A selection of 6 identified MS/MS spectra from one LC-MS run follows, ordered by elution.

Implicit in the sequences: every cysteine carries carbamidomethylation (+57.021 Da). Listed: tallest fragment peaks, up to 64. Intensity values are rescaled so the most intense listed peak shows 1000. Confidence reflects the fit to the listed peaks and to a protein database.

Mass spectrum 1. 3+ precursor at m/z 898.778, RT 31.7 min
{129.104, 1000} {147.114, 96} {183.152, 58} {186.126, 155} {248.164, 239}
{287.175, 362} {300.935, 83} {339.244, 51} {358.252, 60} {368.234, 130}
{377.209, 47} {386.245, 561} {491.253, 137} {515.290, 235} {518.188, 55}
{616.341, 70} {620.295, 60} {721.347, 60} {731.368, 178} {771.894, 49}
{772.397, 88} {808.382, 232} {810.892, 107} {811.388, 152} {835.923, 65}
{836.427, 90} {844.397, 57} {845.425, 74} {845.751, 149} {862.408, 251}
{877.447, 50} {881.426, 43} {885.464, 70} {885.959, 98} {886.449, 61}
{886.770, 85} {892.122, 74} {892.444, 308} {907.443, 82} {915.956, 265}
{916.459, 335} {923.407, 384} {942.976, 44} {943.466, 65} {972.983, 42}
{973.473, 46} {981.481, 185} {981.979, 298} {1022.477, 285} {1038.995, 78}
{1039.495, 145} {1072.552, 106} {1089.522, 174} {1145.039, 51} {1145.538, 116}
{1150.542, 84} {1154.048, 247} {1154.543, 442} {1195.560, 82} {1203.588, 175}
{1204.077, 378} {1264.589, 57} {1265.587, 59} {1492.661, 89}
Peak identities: 147.114 y1 +K; 248.164 y2 +T; 377.209 y3 +E; 491.253 y4 +N; 620.295 y5 +E; 721.347 y6 +T; 808.382 y7 +S; 923.407 y8 +D; 1022.477 y9 +V; 1150.542 y10 +Q; 1264.589 y11 +N; 1492.661 y13 +NN; 810.892 y14²⁺ +K; 915.956 y16²⁺ +PI; 981.481 y17²⁺ +M; 1038.995 y18²⁺ +D; 1089.522 y19²⁺ +T; 1154.048 y20²⁺ +E; 1203.588 y21²⁺ +V; 287.175 b3 +TGK; 386.245 b4 +V; 515.290 b5 +E; 616.341 b6 +T; 731.368 b7 +D; 862.408 b8 +M; 1072.552 b10 +PI; 771.894 b14²⁺; 835.923 b15²⁺ +Q; 885.464 b16²⁺ +V; 942.976 b17²⁺ +D; 129.104 y1-H2O; 907.443 y16-NH3²⁺; 1145.039 y20-H2O²⁺; 1145.538 y20-NH3²⁺; 368.234 b4-H2O; 844.397 b8-H2O; 358.252 a4; 892.444 p-NH3³⁺; 186.126 int. GK; 339.244 int. PIK; 772.397 b14²⁺ 13C; 811.388 y14²⁺ 13C; 836.427 b15²⁺ 13C; 885.959 b16²⁺ 13C; 916.459 y16²⁺ 13C; 981.979 y17²⁺ 13C; 1039.495 y18²⁺ 13C; 1154.543 y20²⁺ 13C; 1265.587 y11 13C
Likeliest peptide: TGKVETDMPIKNNNQVDSTENETK with an M+2 precursor 0.99
Theoretical neutral mass: 2691.2658 Da
Intensity explained: 87%
Protein: Multidrug ABC transporter ATP-binding protein (CKN69_10305, A0A7Z8CXA4)
Observed mass: 2693.312 Da (M+2 peak)

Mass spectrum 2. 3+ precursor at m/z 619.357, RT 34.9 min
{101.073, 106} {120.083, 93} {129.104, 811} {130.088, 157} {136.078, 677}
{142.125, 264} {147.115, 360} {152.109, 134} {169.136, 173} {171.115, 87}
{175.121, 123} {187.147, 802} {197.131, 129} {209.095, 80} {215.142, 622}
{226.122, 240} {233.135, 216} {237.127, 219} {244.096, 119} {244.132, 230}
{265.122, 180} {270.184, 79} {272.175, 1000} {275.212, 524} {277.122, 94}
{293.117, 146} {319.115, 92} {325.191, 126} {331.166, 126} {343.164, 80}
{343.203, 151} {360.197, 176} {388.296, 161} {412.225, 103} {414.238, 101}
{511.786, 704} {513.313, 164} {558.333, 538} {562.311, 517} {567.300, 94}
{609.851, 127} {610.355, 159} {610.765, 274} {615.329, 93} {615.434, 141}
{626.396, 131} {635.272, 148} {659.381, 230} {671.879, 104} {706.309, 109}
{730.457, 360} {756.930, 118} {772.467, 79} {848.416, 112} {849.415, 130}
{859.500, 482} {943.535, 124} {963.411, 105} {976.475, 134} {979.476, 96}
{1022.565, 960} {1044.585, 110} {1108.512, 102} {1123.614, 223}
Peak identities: 147.115 y1 +K; 275.212 y2 +K; 558.333 y5 +PAD; 659.381 y6 +T; 772.467 y7 +L; 943.535 y9 +GN; 1044.585 y10 +T; 671.879 y13²⁺ +IGQ; 756.930 y15²⁺ +AV; 244.132 b2 +DK; 343.203 b3 +V; 414.238 b4 +A; 513.313 b5 +V; 626.396 b6 +I; 129.104 y1-H2O; 130.088 y1-NH3; 226.122 b2-H2O; 325.191 b3-H2O; 270.184 int. VAV; 412.225 int. PADK; 101.073 imm Q
Likeliest peptide: DKVAVIGQTGNLTPADKK with an M+1 precursor 0.99
Theoretical neutral mass: 1854.0211 Da
Intensity explained: 30%
Observed mass: 1855.049 Da (M+1 peak)

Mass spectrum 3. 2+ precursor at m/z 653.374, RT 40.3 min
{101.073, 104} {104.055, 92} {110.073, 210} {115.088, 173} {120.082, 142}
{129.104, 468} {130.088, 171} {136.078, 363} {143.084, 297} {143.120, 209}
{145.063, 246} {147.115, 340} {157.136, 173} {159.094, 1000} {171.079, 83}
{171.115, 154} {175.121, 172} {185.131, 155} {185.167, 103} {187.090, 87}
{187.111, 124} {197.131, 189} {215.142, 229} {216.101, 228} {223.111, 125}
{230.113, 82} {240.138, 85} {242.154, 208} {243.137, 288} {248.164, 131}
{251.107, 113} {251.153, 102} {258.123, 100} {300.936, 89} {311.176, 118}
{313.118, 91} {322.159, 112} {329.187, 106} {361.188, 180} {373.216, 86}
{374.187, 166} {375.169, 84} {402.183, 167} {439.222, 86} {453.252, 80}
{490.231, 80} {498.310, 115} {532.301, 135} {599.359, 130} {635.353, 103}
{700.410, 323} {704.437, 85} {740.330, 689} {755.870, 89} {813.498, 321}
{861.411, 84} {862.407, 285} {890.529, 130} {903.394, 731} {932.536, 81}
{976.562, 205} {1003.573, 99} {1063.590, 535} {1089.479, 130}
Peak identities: 147.115 y1 +K; 248.164 y2 +T; 498.310 y4 +HL; 599.359 y5 +T; 700.410 y6 +T; 813.498 y7 +L; 976.562 y8 +Y; 1063.590 y9 +S; 532.301 y9²⁺; 143.084 b2 +AA; 242.154 b3 +V; 329.187 b4 +S; 129.104 y1-H2O; 130.088 y1-NH3; 311.176 b4-H2O; 115.088 a2; 453.252 int. LTTH; 110.073 imm H; 136.078 imm Y
Likeliest peptide: AAVSYLTTHLTK with an M+1 precursor 0.99
Theoretical neutral mass: 1303.7136 Da
Intensity explained: 36%
Protein: Sugar-binding protein (CKN69_08870, A0A2R7ZVK7)
Observed mass: 1304.733 Da (M+1 peak)

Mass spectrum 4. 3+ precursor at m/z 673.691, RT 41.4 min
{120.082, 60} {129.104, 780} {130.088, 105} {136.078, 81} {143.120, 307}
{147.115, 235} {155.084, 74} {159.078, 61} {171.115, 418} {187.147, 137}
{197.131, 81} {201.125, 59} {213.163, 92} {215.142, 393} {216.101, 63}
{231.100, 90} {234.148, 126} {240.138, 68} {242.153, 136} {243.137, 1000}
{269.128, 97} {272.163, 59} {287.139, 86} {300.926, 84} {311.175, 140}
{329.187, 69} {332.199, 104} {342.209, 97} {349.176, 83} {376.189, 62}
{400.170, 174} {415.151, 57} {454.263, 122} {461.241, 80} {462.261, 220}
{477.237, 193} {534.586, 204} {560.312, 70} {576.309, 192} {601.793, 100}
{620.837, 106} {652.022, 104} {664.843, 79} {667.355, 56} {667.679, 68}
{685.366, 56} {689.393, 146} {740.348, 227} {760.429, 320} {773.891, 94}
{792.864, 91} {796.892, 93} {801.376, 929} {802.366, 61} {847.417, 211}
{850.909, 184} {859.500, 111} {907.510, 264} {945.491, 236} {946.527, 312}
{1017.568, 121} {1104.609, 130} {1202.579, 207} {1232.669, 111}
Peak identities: 147.115 y1 +K; 332.199 y3 +GQ; 461.241 y4 +E; 560.312 y5 +V; 907.510 y8 +PHL; 454.263 y8²⁺; 773.891 y13²⁺; 129.104 y1-H2O; 130.088 y1-NH3; 652.022 p-CH4SO³⁺; 667.355 p-H2O³⁺; 667.679 p-NH3³⁺; 136.078 imm Y
Likeliest peptide: KTEIYSEM(ox)LPHLVEGQK with an M+1 precursor 0.90
Theoretical neutral mass: 2017.0190 Da
Intensity explained: 20%
Observed mass: 2018.051 Da (M+1 peak)

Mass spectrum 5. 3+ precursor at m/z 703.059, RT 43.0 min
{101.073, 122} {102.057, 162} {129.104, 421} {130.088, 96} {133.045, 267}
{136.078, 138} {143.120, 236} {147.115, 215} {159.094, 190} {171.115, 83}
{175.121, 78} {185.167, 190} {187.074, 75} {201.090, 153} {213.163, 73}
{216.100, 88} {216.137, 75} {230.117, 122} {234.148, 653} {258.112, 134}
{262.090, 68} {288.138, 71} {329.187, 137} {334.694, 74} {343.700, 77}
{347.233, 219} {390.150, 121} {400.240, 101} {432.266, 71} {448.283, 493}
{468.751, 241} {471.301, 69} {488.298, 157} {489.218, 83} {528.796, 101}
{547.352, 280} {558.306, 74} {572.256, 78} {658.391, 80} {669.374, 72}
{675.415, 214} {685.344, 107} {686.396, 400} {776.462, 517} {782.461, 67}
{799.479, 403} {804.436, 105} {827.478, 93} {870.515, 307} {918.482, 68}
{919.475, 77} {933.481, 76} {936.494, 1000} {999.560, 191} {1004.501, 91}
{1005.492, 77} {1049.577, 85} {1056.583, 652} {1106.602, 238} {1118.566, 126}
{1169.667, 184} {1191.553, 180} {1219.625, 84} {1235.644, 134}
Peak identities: 147.115 y1 +K; 234.148 y2 +S; 347.233 y3 +I; 448.283 y4 +T; 547.352 y5 +V; 675.415 y6 +Q; 776.462 y7 +T; 936.494 y8 +C; 468.751 y8²⁺; 1049.577 y9 +I; 1106.602 y10 +G; 1235.644 y11 +E; 471.301 b4; 686.396 b6 +SQ; 343.700 b6²⁺; 799.479 b7 +L; 400.240 b7²⁺; 870.515 b8 +A; 999.560 b9 +E; 1056.583 b10 +G; 528.796 b10²⁺; 1169.667 b11 +I; 129.104 y1-H2O; 130.088 y1-NH3; 216.137 y2-H2O; 658.391 y6-NH3; 918.482 y8-H2O; 919.475 y8-NH3; 334.694 b6-H2O²⁺; 143.120 int. GI-CO; 171.115 int. GI; 187.074 int. EG; 201.090 int. AE; 216.100 int. QS; 230.117 int. TQ; 258.112 int. AEG; 262.090 int. CT; 329.187 int. SQL; 390.150 int. CTQ; 489.218 int. CTQV; 101.073 imm Q; 102.057 imm E; 133.045 imm C(cam)
Likeliest peptide: KLTQSQLAEGICTQVTISK with an M+2 precursor 0.99
Theoretical neutral mass: 2104.1198 Da
Intensity explained: 81%
Protein: Helix-turn-helix transcriptional regulator (CKN69_05805, A0A2R8A313)
Observed mass: 2106.155 Da (M+2 peak)

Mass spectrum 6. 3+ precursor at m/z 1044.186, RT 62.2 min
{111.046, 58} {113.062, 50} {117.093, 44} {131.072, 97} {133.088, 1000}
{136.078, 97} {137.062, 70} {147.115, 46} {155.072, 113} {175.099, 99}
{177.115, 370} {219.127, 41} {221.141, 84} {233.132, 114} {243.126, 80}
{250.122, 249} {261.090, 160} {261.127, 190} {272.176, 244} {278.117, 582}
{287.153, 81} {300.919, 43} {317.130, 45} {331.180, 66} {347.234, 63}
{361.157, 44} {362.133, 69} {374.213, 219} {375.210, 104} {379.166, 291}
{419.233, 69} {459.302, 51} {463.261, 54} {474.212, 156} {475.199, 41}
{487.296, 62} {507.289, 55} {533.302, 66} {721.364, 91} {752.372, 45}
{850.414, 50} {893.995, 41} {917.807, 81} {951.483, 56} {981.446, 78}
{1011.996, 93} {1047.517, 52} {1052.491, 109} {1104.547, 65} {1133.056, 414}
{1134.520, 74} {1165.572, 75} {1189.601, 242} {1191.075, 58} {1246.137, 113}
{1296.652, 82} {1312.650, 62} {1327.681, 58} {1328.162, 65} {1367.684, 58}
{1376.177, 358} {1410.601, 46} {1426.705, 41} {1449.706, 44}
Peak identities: 147.115 y1 +K; 347.234 y3 +SL; 533.302 y5 +GE; 721.364 y7 +GM; 850.414 y8 +E; 981.446 y9 +M; 1052.491 y10 +A; 1165.572 y11 +L; 1312.650 y12 +F; 1449.706 y13 +H; 1011.996 y19²⁺; 1047.517 y20²⁺ +A; 1104.547 y21²⁺ +N; 1133.056 y22²⁺ +G; 1189.601 y23²⁺ +I; 1246.137 y24²⁺ +L; 1327.681 y25²⁺ +Y; 1376.177 y26²⁺ +P; 1426.705 y27²⁺ +T; 951.483 y27³⁺; 278.117 b2 +NY; 379.166 b3 +T; 752.372 b6 +PYL; 1367.684 y26-NH3²⁺; 261.090 b2-NH3; 361.157 b3-H2O; 362.133 b3-NH3; 250.122 a2; 233.132 int. PY-CO; 261.127 int. PY; 374.213 int. PYL; 487.296 int. PYLI; 136.078 imm Y
Likeliest peptide: NYTPYLIGNAGSQSLTHFLAMEGMGESLK with an M+1 precursor 0.99
Theoretical neutral mass: 3128.4947 Da
Intensity explained: 55%
Protein: Protein DltD (dltD, A0AAW8RDK0)
Observed mass: 3129.536 Da (M+1 peak)

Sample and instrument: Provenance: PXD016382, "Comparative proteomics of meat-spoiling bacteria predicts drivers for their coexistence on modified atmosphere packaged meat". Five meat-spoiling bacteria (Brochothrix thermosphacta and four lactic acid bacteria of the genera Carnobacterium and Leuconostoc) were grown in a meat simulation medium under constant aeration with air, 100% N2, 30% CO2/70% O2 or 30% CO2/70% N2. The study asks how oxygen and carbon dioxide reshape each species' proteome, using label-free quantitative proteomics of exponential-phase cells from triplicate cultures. For digestion, trypsin was used. Recorded with HCD fragmentation (instrument: Q Exactive HF-X).